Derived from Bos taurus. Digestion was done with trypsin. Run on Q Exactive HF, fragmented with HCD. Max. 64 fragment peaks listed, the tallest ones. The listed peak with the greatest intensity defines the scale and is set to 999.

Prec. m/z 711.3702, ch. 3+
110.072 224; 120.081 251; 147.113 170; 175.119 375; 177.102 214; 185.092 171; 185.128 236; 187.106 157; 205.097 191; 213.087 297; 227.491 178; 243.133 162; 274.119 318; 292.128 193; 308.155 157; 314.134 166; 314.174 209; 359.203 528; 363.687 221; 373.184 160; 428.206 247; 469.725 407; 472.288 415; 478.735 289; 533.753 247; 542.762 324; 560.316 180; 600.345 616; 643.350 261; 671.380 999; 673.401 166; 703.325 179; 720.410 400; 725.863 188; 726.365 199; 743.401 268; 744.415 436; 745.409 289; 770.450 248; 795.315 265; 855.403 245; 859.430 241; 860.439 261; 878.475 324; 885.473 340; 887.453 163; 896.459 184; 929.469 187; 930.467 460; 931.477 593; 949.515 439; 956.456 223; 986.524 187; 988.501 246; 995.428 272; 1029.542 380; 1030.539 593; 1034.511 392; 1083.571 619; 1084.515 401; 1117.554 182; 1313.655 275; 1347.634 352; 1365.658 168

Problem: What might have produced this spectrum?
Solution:
* RGHVFEETQVAGTPMFVVK, probability 99%

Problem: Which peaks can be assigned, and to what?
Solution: y9 949.515 | b8-H2O++ 469.725 | b9 1084.515 | y6 720.410 | y8 878.475 | b9++ 542.762 | b8++ 478.735 | imm F 120.081 | b9-H2O++ 533.753 | b7++ 428.206 | y18++ 988.501 | b7 855.403 | imm H 110.072 | b8 956.456 | b6++ 363.687 | b6 726.365 | y1 147.113

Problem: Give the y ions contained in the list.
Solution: y1, y6, y8, y9 and y18.

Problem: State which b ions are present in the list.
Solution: b6, b7, b8 and b9.

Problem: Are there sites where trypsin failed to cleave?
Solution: Count: 1. Location: after R1.